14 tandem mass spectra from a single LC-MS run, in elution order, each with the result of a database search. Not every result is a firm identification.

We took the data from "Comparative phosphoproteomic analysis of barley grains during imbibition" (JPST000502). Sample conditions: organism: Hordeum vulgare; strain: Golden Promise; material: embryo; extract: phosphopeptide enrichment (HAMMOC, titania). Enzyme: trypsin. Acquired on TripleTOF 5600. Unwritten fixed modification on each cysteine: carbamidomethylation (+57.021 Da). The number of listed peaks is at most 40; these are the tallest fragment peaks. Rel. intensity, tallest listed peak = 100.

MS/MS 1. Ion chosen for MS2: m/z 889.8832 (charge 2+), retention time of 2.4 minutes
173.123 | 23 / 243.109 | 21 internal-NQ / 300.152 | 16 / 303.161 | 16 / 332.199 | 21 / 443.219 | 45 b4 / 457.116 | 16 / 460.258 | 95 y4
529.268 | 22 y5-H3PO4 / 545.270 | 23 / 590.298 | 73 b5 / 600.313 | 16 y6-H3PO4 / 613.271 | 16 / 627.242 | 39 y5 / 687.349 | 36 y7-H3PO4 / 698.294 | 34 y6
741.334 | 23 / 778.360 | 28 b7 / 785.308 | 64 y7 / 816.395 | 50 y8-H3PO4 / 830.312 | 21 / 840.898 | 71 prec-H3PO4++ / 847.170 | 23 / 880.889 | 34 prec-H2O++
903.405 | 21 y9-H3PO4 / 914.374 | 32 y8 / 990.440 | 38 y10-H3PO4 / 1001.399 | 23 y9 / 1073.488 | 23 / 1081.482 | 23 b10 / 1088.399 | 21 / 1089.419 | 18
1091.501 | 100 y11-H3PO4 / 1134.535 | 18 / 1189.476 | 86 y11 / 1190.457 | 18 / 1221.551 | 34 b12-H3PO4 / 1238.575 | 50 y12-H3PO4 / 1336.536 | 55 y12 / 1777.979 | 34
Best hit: SLNQFTSSESAS[Phospho]PSTR [fair]; SLNQFTSSESASPS[Phospho]TR [speculative]
Localization is not certain.

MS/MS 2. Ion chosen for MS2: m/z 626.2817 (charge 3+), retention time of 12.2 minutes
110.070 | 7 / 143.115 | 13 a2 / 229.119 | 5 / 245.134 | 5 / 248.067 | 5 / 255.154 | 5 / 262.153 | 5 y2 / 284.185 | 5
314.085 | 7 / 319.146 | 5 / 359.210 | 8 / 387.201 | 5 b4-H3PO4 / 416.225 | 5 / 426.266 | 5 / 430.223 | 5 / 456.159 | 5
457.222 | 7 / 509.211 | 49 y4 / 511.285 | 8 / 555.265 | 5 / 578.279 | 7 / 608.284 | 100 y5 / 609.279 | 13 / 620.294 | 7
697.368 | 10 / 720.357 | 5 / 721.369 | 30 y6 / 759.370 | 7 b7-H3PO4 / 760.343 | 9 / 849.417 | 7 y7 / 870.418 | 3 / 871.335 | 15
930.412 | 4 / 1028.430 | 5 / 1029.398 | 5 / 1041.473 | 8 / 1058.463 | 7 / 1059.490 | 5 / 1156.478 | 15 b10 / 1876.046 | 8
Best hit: AVS[Phospho]FKDENGQIVCSSR [good]
Molecular formula: C74H122N23O30PS | Bonds covered: 5 of 15

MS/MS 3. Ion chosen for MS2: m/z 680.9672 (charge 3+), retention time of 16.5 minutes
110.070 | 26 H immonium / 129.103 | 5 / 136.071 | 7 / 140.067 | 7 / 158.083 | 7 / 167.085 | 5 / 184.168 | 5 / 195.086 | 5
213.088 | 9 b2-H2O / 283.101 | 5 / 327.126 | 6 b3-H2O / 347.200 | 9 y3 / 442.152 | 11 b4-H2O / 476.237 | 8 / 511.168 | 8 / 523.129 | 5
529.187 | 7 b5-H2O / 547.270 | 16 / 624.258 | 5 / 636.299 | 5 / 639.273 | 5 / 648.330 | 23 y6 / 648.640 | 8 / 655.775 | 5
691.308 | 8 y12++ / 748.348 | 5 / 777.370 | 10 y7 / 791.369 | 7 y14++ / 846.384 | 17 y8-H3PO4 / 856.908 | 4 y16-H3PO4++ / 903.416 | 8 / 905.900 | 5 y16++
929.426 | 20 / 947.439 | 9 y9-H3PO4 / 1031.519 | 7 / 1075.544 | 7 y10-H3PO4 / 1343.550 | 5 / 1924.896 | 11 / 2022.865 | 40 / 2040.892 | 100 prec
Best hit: ETNDSLAHKTS[Phospho]ETAEATR [good]; ETNDSLAHKT[Phospho]SETAEATR [speculative]
Localization is not certain.
Molecular formula: C78H130N25O37P | Bonds covered: 6 of 17

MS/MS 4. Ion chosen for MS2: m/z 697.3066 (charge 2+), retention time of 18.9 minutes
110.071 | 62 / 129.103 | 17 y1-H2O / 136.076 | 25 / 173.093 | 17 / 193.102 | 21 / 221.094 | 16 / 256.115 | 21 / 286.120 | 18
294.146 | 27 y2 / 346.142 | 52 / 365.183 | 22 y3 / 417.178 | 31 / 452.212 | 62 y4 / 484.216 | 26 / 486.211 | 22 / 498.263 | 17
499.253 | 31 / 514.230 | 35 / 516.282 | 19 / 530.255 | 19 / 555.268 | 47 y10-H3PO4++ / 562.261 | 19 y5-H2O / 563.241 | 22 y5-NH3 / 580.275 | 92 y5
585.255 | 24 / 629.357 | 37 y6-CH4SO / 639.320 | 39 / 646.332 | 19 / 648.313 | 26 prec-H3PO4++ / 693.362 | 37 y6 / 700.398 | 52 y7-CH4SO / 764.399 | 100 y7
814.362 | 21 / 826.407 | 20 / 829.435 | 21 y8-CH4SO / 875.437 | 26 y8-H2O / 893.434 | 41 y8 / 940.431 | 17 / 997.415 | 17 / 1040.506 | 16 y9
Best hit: VSS[Phospho]FEALQSAM[Oxidation]K [tentative]; VS[Phospho]SFEALQSAM[Oxidation]K [speculative]
Localization is not certain.

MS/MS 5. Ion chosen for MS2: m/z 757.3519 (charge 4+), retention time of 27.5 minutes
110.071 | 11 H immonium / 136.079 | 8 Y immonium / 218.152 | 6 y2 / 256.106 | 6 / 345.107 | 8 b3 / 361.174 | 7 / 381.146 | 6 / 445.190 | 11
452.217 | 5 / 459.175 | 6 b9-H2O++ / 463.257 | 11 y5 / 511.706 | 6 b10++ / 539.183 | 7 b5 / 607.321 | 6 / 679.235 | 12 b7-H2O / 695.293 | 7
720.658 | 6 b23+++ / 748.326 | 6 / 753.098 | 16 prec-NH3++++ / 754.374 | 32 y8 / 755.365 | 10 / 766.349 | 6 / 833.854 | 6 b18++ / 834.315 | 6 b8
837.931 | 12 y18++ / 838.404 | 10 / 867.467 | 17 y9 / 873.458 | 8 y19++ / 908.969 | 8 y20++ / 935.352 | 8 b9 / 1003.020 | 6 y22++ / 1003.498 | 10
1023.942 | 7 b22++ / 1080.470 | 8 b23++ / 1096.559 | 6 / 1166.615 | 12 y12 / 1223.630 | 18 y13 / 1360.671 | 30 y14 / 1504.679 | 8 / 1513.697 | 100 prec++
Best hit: DNDGHGTHTSSTAAGSAVHGADLLGYASGTAK [firm]
Molecular formula: C124H192N40O49 | Bonds covered: 16 of 31

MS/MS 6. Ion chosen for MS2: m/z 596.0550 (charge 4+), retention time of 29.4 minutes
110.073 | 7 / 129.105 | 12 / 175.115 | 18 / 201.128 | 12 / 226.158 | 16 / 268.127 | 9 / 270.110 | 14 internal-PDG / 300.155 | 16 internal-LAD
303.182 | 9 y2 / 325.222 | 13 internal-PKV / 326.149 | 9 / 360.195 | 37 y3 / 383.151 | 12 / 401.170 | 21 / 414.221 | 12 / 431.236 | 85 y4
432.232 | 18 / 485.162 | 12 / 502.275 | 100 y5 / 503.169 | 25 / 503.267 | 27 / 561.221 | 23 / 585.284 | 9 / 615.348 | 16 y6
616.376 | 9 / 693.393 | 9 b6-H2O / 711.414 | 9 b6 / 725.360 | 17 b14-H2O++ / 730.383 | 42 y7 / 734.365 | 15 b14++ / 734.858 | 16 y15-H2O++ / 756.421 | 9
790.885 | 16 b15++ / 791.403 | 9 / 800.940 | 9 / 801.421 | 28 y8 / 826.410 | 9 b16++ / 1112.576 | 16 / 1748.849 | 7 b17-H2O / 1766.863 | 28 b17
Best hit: EEKPKVPSTDPDGSLADLAAGQR [good]
Molecular formula: C100H165N29O38 | Bonds covered: 9 of 22

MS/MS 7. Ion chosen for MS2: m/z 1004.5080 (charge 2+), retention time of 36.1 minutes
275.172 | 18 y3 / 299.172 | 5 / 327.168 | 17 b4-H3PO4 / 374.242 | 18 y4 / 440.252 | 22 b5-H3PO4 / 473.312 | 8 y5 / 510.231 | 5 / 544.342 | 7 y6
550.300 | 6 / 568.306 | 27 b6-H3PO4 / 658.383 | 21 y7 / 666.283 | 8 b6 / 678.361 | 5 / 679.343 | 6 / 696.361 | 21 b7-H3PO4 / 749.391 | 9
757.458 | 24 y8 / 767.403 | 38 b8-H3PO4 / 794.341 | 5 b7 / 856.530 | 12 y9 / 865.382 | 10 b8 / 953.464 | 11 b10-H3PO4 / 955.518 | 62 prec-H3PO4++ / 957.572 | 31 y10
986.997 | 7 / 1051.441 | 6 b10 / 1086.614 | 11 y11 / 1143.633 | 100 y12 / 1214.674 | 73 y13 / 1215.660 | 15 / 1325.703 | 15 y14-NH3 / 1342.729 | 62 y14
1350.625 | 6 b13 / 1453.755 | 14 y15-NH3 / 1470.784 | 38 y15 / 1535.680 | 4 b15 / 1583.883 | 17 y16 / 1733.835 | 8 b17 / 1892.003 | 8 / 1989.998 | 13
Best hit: T[Phospho]GSVLQQAGETVVNAVVGAK [fair]; TGS[Phospho]VLQQAGETVVNAVVGAK [speculative]
Localization is not certain.

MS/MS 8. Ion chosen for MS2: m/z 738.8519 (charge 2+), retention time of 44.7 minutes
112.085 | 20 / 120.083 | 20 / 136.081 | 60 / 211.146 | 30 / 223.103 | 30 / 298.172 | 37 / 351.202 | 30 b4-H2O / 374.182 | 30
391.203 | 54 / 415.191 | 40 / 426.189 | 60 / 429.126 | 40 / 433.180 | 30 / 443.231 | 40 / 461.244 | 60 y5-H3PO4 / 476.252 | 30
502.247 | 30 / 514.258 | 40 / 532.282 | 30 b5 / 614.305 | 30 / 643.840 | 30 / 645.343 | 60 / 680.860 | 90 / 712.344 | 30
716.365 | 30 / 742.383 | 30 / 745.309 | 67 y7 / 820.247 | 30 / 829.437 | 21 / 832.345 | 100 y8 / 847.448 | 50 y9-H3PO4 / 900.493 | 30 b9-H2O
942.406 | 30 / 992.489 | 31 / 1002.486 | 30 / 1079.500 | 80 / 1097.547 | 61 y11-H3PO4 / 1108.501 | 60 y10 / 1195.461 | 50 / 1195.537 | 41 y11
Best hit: APISYLSSVSSAS[Phospho]K [fair]; APISYLSSVSS[Phospho]ASK [speculative]; APISYLSSVS[Phospho]SASK [speculative]
Localization is not certain.

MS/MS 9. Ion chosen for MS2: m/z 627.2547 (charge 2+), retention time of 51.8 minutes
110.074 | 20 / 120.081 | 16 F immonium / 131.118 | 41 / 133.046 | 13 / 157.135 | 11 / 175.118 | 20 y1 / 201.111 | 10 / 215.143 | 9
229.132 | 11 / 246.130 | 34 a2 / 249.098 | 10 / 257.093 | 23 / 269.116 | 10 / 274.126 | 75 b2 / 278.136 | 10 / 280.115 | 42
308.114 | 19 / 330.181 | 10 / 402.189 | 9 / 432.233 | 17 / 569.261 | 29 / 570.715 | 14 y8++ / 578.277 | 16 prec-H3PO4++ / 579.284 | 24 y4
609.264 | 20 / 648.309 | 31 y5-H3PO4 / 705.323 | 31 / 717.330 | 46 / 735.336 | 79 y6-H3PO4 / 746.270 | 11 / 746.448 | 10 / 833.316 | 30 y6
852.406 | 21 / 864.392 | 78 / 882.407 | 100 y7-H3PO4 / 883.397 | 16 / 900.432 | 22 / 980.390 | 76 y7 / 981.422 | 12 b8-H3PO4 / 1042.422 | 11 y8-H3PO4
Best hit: LCFSS[Phospho]FQER [good]
Molecular formula: C51H77N14O19PS | Bonds covered: 5 of 8

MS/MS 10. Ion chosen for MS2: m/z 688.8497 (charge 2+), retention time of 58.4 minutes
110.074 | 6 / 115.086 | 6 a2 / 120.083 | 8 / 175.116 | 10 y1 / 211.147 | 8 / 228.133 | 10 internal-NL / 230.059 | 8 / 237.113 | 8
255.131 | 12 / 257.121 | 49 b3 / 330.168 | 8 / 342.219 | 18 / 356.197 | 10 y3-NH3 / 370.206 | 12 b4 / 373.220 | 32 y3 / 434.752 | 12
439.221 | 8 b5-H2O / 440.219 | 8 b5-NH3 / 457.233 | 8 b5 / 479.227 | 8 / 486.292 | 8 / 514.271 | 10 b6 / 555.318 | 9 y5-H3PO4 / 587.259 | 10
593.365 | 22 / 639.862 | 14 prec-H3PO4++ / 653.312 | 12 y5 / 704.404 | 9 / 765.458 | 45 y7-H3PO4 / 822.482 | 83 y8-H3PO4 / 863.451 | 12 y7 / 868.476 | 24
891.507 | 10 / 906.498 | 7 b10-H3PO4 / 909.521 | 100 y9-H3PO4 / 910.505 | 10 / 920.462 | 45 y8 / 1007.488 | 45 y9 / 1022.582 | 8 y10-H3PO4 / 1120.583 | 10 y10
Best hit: AANLSGPLS[Phospho]LPTR [firm]
Molecular formula: C56H98N17O21P | Bonds covered: 7 of 12

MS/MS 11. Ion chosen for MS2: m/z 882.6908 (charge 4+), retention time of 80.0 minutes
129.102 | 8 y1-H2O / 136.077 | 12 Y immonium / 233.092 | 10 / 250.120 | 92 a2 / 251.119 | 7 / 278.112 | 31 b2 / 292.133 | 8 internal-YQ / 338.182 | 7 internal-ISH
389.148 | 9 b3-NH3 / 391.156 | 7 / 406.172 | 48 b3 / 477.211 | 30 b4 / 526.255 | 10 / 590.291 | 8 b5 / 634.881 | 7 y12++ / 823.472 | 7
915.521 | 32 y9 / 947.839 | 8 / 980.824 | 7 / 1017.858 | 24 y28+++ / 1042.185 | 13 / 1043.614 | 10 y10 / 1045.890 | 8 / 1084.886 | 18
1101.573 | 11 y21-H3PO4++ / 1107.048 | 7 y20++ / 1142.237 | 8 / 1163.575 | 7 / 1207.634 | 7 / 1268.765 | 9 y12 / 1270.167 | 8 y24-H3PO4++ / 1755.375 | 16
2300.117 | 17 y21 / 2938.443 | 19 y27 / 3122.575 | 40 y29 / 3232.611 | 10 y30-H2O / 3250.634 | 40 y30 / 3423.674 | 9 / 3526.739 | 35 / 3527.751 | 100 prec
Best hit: NYQAISTISHISFAEDESVS[Phospho]PKKPTSIAEVAK [fair]; NYQAISTISHISFAEDES[Phospho]VSPKKPTSIAEVAK [speculative]
Localization is not certain.

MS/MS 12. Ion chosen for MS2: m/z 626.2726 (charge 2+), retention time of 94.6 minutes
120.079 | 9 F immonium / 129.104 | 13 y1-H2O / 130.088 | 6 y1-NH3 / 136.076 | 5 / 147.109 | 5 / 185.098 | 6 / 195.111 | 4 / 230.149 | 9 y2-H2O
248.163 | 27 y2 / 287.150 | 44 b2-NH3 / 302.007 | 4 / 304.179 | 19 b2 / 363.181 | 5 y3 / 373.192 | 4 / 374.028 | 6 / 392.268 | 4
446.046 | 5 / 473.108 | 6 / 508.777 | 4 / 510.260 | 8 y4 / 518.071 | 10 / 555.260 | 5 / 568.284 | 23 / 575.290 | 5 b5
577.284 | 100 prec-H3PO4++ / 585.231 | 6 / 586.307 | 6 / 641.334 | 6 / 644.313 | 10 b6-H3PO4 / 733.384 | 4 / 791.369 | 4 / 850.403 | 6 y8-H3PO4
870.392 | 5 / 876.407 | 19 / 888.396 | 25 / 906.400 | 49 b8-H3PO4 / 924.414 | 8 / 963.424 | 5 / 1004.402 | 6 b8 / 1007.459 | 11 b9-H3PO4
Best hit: FRPSSS[Phospho]FDTK [fair]; FRPS[Phospho]SSFDTK [speculative]; FRPSS[Phospho]SFDTK [speculative]
Localization is not certain.

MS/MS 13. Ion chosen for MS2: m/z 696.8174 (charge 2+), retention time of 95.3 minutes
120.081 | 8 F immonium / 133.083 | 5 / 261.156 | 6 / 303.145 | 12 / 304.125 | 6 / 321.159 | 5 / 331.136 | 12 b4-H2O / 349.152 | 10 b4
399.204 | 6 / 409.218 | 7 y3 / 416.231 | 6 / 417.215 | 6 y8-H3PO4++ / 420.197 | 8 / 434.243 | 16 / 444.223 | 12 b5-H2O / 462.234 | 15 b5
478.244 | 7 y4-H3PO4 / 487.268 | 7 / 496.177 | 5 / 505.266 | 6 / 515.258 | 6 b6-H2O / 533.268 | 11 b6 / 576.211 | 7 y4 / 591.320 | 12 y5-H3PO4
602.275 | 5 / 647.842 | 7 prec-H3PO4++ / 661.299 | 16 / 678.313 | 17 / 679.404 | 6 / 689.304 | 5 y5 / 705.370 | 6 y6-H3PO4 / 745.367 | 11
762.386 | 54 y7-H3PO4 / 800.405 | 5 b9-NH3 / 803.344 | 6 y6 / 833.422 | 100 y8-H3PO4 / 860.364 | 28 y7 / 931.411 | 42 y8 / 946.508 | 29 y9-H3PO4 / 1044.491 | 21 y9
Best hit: GGSFLAGNLS[Phospho]FSR [fair]; GGSFLAGNLSFS[Phospho]R [speculative]
Localization is not certain.

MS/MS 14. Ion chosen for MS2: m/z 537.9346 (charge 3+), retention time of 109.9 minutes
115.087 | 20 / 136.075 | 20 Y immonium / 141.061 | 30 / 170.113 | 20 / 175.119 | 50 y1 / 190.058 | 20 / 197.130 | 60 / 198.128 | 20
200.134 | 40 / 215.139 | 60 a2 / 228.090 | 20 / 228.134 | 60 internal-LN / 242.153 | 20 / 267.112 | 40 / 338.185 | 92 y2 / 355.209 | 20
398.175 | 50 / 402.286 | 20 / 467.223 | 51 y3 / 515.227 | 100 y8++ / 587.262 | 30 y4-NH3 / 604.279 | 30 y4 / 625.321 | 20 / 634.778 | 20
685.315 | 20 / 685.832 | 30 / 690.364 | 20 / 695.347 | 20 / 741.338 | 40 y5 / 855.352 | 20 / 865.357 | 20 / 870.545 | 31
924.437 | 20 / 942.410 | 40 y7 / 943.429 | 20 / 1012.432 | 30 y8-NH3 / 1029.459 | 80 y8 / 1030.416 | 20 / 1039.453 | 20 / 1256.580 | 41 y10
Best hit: ELLNISSNHHEYR [firm]
Molecular formula: C69H106N22O23 | Bonds covered: 8 of 12